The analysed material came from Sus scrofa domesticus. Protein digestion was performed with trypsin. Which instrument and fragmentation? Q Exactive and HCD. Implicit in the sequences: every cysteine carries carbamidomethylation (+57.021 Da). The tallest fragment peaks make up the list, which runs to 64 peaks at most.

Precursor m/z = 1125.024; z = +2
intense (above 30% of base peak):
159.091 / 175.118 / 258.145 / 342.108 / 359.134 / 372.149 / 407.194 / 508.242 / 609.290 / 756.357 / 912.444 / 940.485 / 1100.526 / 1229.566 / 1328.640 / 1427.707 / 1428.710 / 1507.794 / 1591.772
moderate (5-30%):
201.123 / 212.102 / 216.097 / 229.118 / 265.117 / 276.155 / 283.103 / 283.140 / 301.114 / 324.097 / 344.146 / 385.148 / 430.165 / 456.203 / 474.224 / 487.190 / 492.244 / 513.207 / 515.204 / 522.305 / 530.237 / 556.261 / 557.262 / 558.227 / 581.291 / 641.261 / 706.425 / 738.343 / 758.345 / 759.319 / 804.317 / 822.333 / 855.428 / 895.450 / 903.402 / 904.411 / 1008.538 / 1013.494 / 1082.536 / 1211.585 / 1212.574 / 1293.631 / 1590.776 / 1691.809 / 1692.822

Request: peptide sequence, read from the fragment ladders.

Precursor m/z 1125.024, charge 2+, neutral mass 2248.033 Da.

y series, C-terminal residue first, counted from water plus a proton (19.018):
y2 276.155: +257.137 = a gap that may be E + K, or R + T (this step gives no order)
y3 407.194: +131.039 = M
y4 508.242: +101.048 = T
y5 609.290: +101.048 = T
y6 756.357: +147.067 = F
y7 855.428: +99.071 = V
y8 912.444: +57.016 = G
y9 1013.494: +101.050 = T
y10 1100.526: +87.032 = S
y11 1229.566: +129.040 = E
y12 1328.640: +99.074 = V
y13 1427.707: +99.067 = V
y14 1590.776: +163.069 = Y
y15 1691.809: +101.033 = T
What remains between the final y ion and the whole peptide (MH+)? 557.23 = a gap (residues unknown)

Reading the b ions from the N-terminus, with a proton (1.007) as the start:
b? 359.134: +358.127 = a gap (residues unknown)
b? 430.165: +71.031 = A
b? 487.190: +57.025 = G
b? 558.227: +71.037 = A
b? 822.333: +264.106 = a gap that may be T + Y (this step gives no order)

Reading, N- to C-terminus: (358.127 Da)AGATYVVESTGVFTTM(257.137 Da) (unresolved stretches are given as masses).

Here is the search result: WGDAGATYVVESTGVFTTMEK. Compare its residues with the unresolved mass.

WGD accounts for the 358.127 gap (calc. 358.128).
EK accounts for the 257.137 gap (calc. 257.138).
The peptide's calculated mass is 2248.036 Da.

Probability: 99%
Matched peaks: 159.091 imm(W), 756.357 y6, 1328.640 y12, 359.134 b3, 609.290 y5, 1100.526 y10, 508.242 y4, 1229.566 y11, 1428.710 y13 isotope, 1427.707 y13, 912.444 y8, 407.194 y3, 1591.772 y14 isotope, 258.145 y2-H2O, 1692.822 y15 isotope, 276.155 y2, 1013.494 y9, 804.317 b8-H2O, 641.261 b7-H2O, 558.227 b6, 1691.809 y15, 1590.776 y14, 855.428 y7, 430.165 b4, 201.123 int. VE-CO, 487.190 b5, 265.117 int. TY, 822.333 b8, 738.343 y6-H2O, 530.237 a6, 904.411 b9-H2O isotope, 301.114 int. GDAG, 903.402 b9-H2O, 229.118 int. VE